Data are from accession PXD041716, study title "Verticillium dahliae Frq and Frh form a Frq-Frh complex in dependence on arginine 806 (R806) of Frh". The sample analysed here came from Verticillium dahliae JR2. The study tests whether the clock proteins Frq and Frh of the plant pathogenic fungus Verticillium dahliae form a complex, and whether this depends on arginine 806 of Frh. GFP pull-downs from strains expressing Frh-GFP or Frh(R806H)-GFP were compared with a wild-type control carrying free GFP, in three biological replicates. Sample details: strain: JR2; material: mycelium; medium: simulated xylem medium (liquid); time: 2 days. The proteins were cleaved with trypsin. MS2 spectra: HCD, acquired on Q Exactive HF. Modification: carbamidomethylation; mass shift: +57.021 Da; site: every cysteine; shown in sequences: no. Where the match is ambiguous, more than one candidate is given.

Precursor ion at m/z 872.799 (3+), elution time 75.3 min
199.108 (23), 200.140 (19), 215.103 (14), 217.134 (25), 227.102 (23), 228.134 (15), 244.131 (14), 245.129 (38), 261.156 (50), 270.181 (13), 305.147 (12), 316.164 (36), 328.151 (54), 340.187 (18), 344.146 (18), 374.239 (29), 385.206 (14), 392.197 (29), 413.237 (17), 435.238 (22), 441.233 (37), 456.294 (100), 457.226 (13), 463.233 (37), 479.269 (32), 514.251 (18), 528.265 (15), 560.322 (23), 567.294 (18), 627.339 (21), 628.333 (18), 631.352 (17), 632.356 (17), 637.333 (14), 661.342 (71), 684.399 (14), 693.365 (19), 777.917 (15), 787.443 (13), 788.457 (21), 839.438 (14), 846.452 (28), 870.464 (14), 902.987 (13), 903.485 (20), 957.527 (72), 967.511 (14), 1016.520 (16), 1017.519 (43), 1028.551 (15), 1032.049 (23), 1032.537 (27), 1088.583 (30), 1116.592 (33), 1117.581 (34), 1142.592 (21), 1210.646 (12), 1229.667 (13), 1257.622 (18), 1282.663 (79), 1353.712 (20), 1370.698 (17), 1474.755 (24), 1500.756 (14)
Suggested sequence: TPEIIEEIHAILDNAPAKPNAFGR, very strong
Mods: none; Cleavages seen: 15 of 23; Peptide ends: one end was not made by the enzyme; Stretches of unproven order: T1-P2, P16-K18, P19-R24
Labelled peaks: y6 at 661.342, y9 at 957.527, y9++ at 479.269, y10 at 1028.551, y11 at 1142.592, y12 at 1257.622, y13 at 1370.698, y15++ at 777.917, y16++ at 846.452, y17++ at 902.987, y18++ at 967.511, y19++ at 1032.049, y20++ at 1088.583, b2 at 199.108, b3 at 328.151, b4 at 441.233, b10++ at 567.294, b13 at 1474.755, y13-NH3 at 1353.712, a4 at 413.237, int PEI at 340.187, y17++ 13C at 903.485